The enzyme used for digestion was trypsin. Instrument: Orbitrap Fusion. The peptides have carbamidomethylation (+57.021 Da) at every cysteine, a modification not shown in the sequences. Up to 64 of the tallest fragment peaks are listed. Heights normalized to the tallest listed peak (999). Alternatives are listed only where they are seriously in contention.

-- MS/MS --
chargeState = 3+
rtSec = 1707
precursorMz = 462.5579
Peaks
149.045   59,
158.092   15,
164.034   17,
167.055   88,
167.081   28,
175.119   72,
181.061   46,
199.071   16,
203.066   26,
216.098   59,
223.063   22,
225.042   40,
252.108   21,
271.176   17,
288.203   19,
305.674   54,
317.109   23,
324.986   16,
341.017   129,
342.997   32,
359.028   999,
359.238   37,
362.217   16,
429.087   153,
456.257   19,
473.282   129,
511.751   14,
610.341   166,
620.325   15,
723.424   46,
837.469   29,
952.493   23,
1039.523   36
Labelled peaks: 175.119 is y1 | 288.203 is y2 | 359.238 is y3 | 473.282 is y4 | 610.341 is y5 | 305.674 is y5^2 | 723.424 is y6 | 362.217 is y6^2 | 837.469 is y7 | 952.493 is y8 | 1039.523 is y9 | 216.098 is b2 | 158.092 is y1-17 | 271.176 is y2-17 | 456.257 is y4-17 | 511.751 is y9-17^2 | 199.071 is b2-17 | 317.109 is internal-SDN
Plausible peptides:
1. SQMSDNLHNAIR - 99%
PTMs: none; Calculated mass: 1384.6517 Da; Matched intensity: 32%; Observed mass: 1384.652 Da; Residues whose order the peaks leave open: S1-Q2